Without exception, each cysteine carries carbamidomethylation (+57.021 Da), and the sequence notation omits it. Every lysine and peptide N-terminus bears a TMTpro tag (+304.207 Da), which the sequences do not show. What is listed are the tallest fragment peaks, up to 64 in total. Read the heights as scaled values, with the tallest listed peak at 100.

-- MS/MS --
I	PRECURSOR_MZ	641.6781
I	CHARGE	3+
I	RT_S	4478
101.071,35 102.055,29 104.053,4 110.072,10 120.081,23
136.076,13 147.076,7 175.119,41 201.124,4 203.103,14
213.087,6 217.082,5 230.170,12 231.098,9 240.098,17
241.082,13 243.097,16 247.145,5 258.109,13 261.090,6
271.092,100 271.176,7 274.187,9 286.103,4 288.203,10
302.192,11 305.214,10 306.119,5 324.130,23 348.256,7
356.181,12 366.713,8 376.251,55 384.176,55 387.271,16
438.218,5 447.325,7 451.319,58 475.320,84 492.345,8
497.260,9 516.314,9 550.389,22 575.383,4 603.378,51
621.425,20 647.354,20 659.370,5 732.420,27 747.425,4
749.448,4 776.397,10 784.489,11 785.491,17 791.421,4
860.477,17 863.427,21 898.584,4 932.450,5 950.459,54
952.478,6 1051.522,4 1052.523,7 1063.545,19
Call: AVQEQLSSEMEVLR
ID confidence: 99%
Mods: only the fixed ones
Chemical formula: C75[13C]7H140N20[15N]2O28S
Calculated monoisotopic mass: 1922.0104 Da
Precursor error: +1.1 ppm
Backbone bonds with an ion: 13 of 13
Observed mass: 1922.012 Da
Labelled peaks:
101.071 → immonium Q
102.055 → immonium E
104.053 → immonium M
175.119 → y1+
201.124 → int(LS)
217.082 → int(SE)
240.098 → int(QE-H2O)
258.109 → int(QE)
261.090 → int(EM)
271.176 → y2-NH3+
288.203 → y2+
305.214 → tag ion
348.256 → a1+
376.251 → b1+
387.271 → y3+
447.325 → a2+
475.320 → b2+
516.314 → y4+
575.383 → a3+
603.378 → b3+
647.354 → y5+
732.420 → b4+
776.397 → y6+
860.477 → b5+
863.427 → y7+
932.450 → y8-H2O+
950.459 → y8+
1063.545 → y9+

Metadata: The sample material stems from Arabidopsis thaliana. Conditions of this sample: material: seedlings; medium: MS solid medium. The protease used was trypsin. Spectra were recorded on Q Exactive HF using HCD fragmentation.